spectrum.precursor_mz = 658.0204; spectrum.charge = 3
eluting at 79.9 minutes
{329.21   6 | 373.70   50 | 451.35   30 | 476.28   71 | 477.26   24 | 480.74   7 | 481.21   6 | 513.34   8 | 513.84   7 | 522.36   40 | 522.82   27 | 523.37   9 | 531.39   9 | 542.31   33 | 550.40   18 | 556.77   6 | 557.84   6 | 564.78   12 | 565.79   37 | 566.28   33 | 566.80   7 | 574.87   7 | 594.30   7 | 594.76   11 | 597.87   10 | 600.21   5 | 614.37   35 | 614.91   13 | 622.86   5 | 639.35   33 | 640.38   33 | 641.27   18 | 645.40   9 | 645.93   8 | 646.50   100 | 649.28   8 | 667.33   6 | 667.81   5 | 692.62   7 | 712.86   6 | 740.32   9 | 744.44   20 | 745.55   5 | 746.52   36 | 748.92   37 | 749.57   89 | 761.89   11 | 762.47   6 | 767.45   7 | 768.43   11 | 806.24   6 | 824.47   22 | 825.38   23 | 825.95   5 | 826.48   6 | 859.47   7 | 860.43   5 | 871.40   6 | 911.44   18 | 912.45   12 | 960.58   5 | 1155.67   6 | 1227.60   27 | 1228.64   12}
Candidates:
- [+304.2071]-LINVDTTSGQYPFGR (99%)
Modified residues: a TMTpro tag on the N-terminus; Formula: C82[13C]7H139N21[15N]2O27; Calculated mass: 1971.0386 Da; Mass error: +0.4 ppm; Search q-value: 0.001; Neutral mass: 1971.039 Da; Termini: one end was not made by the enzyme; Residues the ladder does not order: L1-I2, P12-R15
Explained peaks: y4 (476.28), y4+i (477.26), b2-H2O (513.34), b7-H2O^2 (522.36), b2 (531.39), b8-H2O^2 (565.79), b8^2 (574.87), b9-H2O^2 (594.30), y11^2 (614.91), y5 (639.35), b3 (645.40), b10^2 (667.33), b4 (744.44), b4+i (745.55), b11^2 (748.92), y6 (767.45), y7 (824.47), b5 (859.47), y8 (911.44), y8+i (912.45), b6 (960.58)

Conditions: The sample is from Streptomyces formicae. The sample: material: whole-cell biomass; medium: SFM agar; time: 5 days growth. Proteolysis: trypsin. Acquired on Orbitrap Eclipse with CID. Fragment m/z values are accurate only to about 0.5.